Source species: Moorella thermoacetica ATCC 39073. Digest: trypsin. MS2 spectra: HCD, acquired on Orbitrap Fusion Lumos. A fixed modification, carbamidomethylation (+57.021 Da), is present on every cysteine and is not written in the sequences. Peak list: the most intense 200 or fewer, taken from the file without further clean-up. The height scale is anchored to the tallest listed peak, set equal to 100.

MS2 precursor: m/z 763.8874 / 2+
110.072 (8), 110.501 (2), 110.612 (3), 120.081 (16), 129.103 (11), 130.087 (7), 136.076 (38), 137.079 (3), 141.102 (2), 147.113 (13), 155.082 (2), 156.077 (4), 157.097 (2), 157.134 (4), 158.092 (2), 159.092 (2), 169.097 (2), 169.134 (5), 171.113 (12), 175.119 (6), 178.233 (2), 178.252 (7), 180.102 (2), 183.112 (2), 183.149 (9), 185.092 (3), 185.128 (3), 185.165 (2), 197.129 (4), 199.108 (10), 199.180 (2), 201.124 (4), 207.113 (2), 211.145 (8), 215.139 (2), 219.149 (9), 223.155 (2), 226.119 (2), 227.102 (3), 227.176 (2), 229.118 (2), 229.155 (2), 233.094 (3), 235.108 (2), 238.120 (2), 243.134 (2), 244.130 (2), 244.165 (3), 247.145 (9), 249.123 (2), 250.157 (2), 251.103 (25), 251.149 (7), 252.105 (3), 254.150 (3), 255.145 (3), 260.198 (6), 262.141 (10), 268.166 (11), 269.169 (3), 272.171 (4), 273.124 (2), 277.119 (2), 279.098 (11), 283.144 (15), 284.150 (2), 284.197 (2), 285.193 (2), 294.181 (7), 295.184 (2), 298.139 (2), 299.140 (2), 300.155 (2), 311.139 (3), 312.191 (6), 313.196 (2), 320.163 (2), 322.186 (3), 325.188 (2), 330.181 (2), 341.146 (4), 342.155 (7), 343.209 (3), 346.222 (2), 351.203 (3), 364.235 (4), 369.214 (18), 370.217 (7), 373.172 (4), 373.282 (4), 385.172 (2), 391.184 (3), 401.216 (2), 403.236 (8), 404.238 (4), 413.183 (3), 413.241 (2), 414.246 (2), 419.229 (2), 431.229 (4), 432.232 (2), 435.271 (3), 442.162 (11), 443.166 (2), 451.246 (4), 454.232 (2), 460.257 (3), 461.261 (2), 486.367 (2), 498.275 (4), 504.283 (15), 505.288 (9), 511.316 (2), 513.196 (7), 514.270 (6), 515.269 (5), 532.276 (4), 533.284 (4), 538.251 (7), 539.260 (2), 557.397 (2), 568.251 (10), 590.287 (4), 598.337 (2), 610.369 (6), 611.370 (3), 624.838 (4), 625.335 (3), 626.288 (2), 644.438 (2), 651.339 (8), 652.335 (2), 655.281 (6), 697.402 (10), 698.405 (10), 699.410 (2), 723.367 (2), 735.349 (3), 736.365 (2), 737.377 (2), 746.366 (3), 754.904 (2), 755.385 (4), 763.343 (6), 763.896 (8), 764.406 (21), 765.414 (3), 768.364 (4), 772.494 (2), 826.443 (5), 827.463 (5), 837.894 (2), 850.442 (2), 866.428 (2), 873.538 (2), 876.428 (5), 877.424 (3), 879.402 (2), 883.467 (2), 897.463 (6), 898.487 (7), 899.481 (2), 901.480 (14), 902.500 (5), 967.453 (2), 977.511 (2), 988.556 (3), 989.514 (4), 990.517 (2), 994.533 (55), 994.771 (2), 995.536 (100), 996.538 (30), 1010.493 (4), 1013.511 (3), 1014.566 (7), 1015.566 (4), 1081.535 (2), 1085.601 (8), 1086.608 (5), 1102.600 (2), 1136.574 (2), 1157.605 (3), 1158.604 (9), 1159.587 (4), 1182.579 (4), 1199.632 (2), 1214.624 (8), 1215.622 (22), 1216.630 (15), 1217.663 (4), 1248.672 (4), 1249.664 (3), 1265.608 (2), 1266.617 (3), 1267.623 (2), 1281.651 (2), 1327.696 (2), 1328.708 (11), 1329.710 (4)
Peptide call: DYYALHLLFEDK (confidence 90%)
Mods: none; Calculated mass: 1525.7453 Da; Error: +9.8 ppm; Bonds covered: 9 of 11; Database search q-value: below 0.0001; Precursor neutral mass: 1525.760 Da; Order not fixed by the main ion series: D1-Y2, H6-L7
Annotation: 147.113 y(1), 262.141 y(2), 391.184 y(3), 538.251 y(4), 651.339 y(5), 901.480 y(7), 451.246 y(7)++, 1014.566 y(8), 1085.601 y(9), 1248.672 y(10), 624.838 y(10)++, 279.098 b(2), 442.162 b(3), 513.196 b(4), 626.288 b(5), 876.428 b(7), 989.514 b(8), 1136.574 b(9), 129.103 y(1)-H2O, 130.087 y(1)-NH3, 244.130 y(2)-H2O, 373.172 y(3)-H2O, 883.467 y(7)-H2O, 251.103 a(2), 322.186 int(ALH), 364.235 int(LHL), 435.271 int(ALHL), 110.072 immonium H, 120.081 immonium F, 136.076 immonium Y, 137.079 immonium Y 13C, 252.105 a(2) 13C, 443.166 b(3) 13C, 625.335 y(10)++ 13C, 877.424 b(7) 13C, 990.517 b(8) 13C, 1015.566 y(8) 13C, 1086.608 y(9) 13C